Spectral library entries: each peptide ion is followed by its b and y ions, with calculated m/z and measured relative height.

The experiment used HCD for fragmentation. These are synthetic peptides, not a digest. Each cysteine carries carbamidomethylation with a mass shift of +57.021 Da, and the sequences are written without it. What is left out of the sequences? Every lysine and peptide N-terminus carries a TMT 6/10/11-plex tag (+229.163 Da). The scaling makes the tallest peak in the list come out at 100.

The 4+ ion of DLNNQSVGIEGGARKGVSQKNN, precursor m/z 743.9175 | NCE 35
pk 133.0608 27 <y1>
pk 345.1971 91 <b1>
pk 458.2812 64 <b2>
pk 558.6652 45 <y12³⁺>
pk 572.3242 100 <b3>
pk 639.3741 9 <y14³⁺>
pk 658.3813 45 <y15³⁺>
pk 686.3671 82 <b4>
pk 691.4041 27 <y16³⁺>
pk 720.4147 9 <y17³⁺>
pk 732.4202 9 <y4>
pk 814.4257 36 <b5>
pk 819.4522 27 <y5>
pk 837.4942 36 <y12²⁺>
pk 901.4577 55 <b6>
pk 902.0155 45 <y13²⁺>
pk 958.5576 27 <y14²⁺>
pk 975.5421 9 <y7>
pk 987.0682 100 <y15²⁺>
pk 1000.5261 18 <b7>
pk 1028.0710 18 <b16²⁺>
pk 1036.6024 36 <y16²⁺>
pk 1057.5476 36 <b8>
pk 1080.1185 27 <y17²⁺>

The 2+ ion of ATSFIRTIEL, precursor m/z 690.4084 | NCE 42
pk 132.1019 9 <y1>
pk 301.2073 41 <b1>
pk 402.2550 19 <b2>
pk 453.2740 28 <b6²⁺>
pk 489.2870 38 <b3>
pk 503.7978 7 <b7²⁺>
pk 560.3398 9 <b8²⁺>
pk 624.8611 18 <b9²⁺>
pk 631.3774 7 <y5>
pk 636.3555 100 <b4>
pk 744.4614 6 <y6>
pk 749.4395 31 <b5>
pk 891.5298 6 <y7>
pk 978.5618 10 <y8>
pk 1079.6095 18 <y9>

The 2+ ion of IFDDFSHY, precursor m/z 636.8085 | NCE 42
pk 319.1401 16 <y2>
pk 343.2543 22 <b1>
pk 406.1721 3 <y3>
pk 490.3227 9 <b2>
pk 605.3496 27 <b3>
pk 720.3766 100 <b4>
pk 867.4450 17 <b5>
pk 954.4770 9 <b6>

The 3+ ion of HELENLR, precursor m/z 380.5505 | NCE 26
pk 175.1190 19 <y1>
pk 184.1182 21 <b1²⁺>
pk 248.6395 48 <b2²⁺>
pk 288.2030 12 <y2>
pk 305.1815 20 <b3²⁺>
pk 322.6899 3 <y5²⁺>
pk 367.2291 82 <b1>
pk 369.7028 13 <b4²⁺>
pk 402.2459 50 <y3>
pk 426.7243 5 <b5²⁺>
pk 483.2663 1 <b6²⁺>
pk 496.2717 85 <b2>
pk 531.2885 100 <y4>
pk 609.3558 11 <b3>
pk 644.3726 33 <y5>
pk 738.3984 3 <b4>
pk 773.4152 7 <y6>
pk 852.4413 2 <b5>

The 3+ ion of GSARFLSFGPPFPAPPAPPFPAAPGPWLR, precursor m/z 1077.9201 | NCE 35
pk 175.1190 19 <y1>
pk 287.1917 4 <b1>
pk 363.2083 12 <y6²⁺>
pk 482.7718 7 <y9²⁺>
pk 548.3110 4 <b8²⁺>
pk 571.3351 4 <y4>
pk 576.8218 21 <b9²⁺>
pk 601.3619 2 <b4>
pk 625.3481 56 <b10²⁺>
pk 628.3566 5 <y5>
pk 653.3588 100 <y12²⁺>
pk 673.8746 32 <b11²⁺>
pk 725.4093 33 <y6>
pk 747.4088 86 <b12²⁺>
pk 785.9301 82 <y15²⁺>
pk 795.9351 23 <b13²⁺>
pk 796.4464 28 <y7>
pk 831.4537 70 <b14²⁺>
pk 867.4835 9 <y8>
pk 879.9801 7 <b15²⁺>
pk 948.5464 7 <b7>
pk 964.0250 11 <b17²⁺>
pk 964.5363 72 <y9>
pk 1012.5514 5 <b18²⁺>
pk 1095.6149 7 <b8>
pk 1111.6047 12 <y10>
pk 1152.6364 23 <b9>
pk 1208.6575 39 <y11>
pk 1305.7102 72 <y12>
pk 1376.7473 16 <y13>
pk 1473.8002 37 <y14>
pk 1493.8103 18 <b12>
pk 1570.8529 30 <y15>
pk 1641.8900 7 <y16>
pk 1661.9001 21 <b14>
pk 1738.9427 7 <y17>

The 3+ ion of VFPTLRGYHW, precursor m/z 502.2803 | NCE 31
pk 205.0972 20 <y1>
pk 329.2386 9 <b1>
pk 342.1561 6 <y2>
pk 472.3000 4 <b6²⁺>
pk 476.3070 17 <b2>
pk 500.8107 9 <b7²⁺>
pk 582.3423 69 <b8²⁺>
pk 588.8011 4 <y9²⁺>
pk 650.8718 100 <b9²⁺>
pk 674.4075 6 <b4>
pk 831.4260 2 <y6>
pk 1029.5265 7 <y8>
pk 1163.6775 6 <b8>

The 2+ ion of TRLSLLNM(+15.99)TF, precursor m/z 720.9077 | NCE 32
pk 166.0863 15 <y1>
pk 267.1339 33 <y2>
pk 331.2179 3 <b1>
pk 400.7632 7 <b5²⁺>
pk 414.1693 6 <y3>
pk 457.3052 19 <b6²⁺>
pk 487.3190 6 <b2>
pk 514.3267 100 <b7²⁺>
pk 528.2123 4 <y4>
pk 587.8444 84 <b8²⁺>
pk 600.4031 3 <b3>
pk 638.3682 63 <b9²⁺>
pk 687.4351 7 <b4>
pk 800.5192 17 <b5>
pk 913.6032 33 <b6>
pk 1027.6461 43 <b7>
pk 1174.6815 7 <b8>

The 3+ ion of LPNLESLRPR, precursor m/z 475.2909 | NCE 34
pk 175.1190 18 <y1>
pk 214.6400 2 <y3²⁺>
pk 271.1821 7 <y4²⁺>
pk 272.1717 28 <y2>
pk 314.6981 100 <y5²⁺>
pk 343.2543 60 <b1>
pk 379.2194 5 <y6²⁺>
pk 428.2728 3 <y3>
pk 435.7614 6 <y7²⁺>
pk 440.3070 2 <b2>
pk 492.7829 2 <y8²⁺>
pk 541.3093 56 <y9²⁺>
pk 554.3500 43 <b3>
pk 576.8505 7 <b8²⁺>
pk 625.3770 6 <b9²⁺>
pk 628.3889 7 <y5>
pk 667.4340 11 <b4>
pk 757.4315 3 <y6>
pk 796.4766 8 <b5>
pk 883.5087 2 <b6>

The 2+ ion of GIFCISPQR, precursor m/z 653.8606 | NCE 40
pk 175.1190 80 <y1>
pk 287.1917 52 <b1>
pk 303.1775 3 <y2>
pk 400.2303 22 <y3>
pk 400.2757 50 <b2>
pk 487.2623 19 <y4>
pk 547.3442 54 <b3>
pk 600.3464 12 <y5>
pk 707.3748 100 <b4>
pk 760.3770 16 <y6>
pk 820.4589 33 <b5>
pk 907.4909 54 <b6>
pk 1020.5295 9 <y8>

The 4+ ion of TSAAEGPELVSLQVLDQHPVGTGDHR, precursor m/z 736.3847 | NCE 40
pk 175.1190 27 <y1>
pk 312.1779 100 <y2>
pk 331.2179 6 <b1>
pk 418.2499 9 <b2>
pk 419.7119 2 <y8²⁺>
pk 484.2263 3 <y4>
pk 488.2414 1 <y9²⁺>
pk 489.2870 31 <b3>
pk 560.3242 47 <b4>
pk 585.2739 3 <y5>
pk 609.7842 2 <y11²⁺>
pk 642.2954 12 <y6>
pk 666.3262 3 <y12²⁺>
pk 689.3668 59 <b5>
pk 715.8604 3 <y13²⁺>
pk 741.3638 6 <y7>
pk 746.3882 86 <b6>
pk 779.8896 1 <y14²⁺>
pk 838.4166 70 <y8>
pk 843.4410 2 <b7>
pk 871.4403 2 <y25³⁺>
pk 879.9478 3 <y16²⁺>
pk 929.4819 1 <y17²⁺>
pk 972.4836 71 <b8>
pk 975.4755 12 <y9>
pk 1085.5676 12 <b9>
pk 1103.5341 10 <y10>
pk 1184.6360 3 <b10>
pk 1218.5610 9 <y11>
pk 1331.6451 7 <y12>
pk 1430.7135 4 <y13>

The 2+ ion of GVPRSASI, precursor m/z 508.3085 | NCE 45
pk 132.1019 17 <y1>
pk 219.1339 22 <y2>
pk 287.1917 24 <b1>
pk 320.2106 22 <b4²⁺>
pk 363.7266 7 <b5²⁺>
pk 386.2601 100 <b2>
pk 399.2452 6 <b6²⁺>
pk 442.7612 14 <b7²⁺>
pk 630.3569 15 <y6>

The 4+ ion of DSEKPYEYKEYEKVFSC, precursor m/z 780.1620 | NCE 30
pk 179.0485 36 <y1>
pk 266.0805 27 <y2>
pk 345.1971 50 <b1>
pk 413.1489 8 <y3>
pk 432.2292 7 <b2>
pk 459.7685 100 <b4²⁺>
pk 508.2949 7 <b5²⁺>
pk 512.2173 2 <y4>
pk 561.2718 32 <b3>
pk 589.8265 16 <b6²⁺>
pk 610.0081 29 <b9³⁺>
pk 653.0222 56 <b10³⁺>
pk 654.3478 59 <b7²⁺>
pk 707.3767 42 <b11³⁺>
pk 750.3909 44 <b12³⁺>
pk 824.4445 9 <y9²⁺>
pk 853.1254 29 <y14³⁺>
pk 869.4752 28 <y5>
pk 902.4996 9 <b14³⁺>
pk 905.9761 23 <y10²⁺>
pk 914.5084 6 <b9²⁺>
pk 918.5297 7 <b4>
pk 925.1503 36 <y16³⁺>
pk 951.5225 8 <b15³⁺>
pk 970.4974 6 <y11²⁺>
pk 980.5331 6 <b16³⁺>
pk 998.5178 13 <y6>
pk 1052.0291 4 <y12²⁺>
pk 1100.5554 24 <y13²⁺>
pk 1161.5812 10 <y7>
pk 1290.6238 8 <y8>

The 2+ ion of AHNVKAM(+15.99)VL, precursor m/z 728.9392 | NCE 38
pk 231.1703 16 <y2>
pk 301.2073 93 <b1>
pk 438.2662 51 <b2>
pk 504.8214 80 <b5²⁺>
pk 540.3399 100 <b6²⁺>
pk 552.3091 54 <b3>
pk 578.8391 8 <y8²⁺>
pk 613.8576 41 <b7²⁺>
pk 651.3776 46 <b4>
pk 663.3918 17 <b8²⁺>
pk 806.5007 10 <y5>
pk 905.5692 6 <y6>
pk 1019.6121 6 <y7>
pk 1079.6726 5 <b6>
pk 1156.6710 5 <y8>

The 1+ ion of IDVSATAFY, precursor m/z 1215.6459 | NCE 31
pk 329.1496 3 <y2>
pk 343.2543 23 <b1>
pk 458.2812 100 <b2>
pk 557.3496 46 <b3>
pk 644.3817 63 <b4>
pk 715.4188 63 <b5>
pk 816.4664 78 <b6>
pk 887.5035 69 <b7>
pk 1034.5720 48 <b8>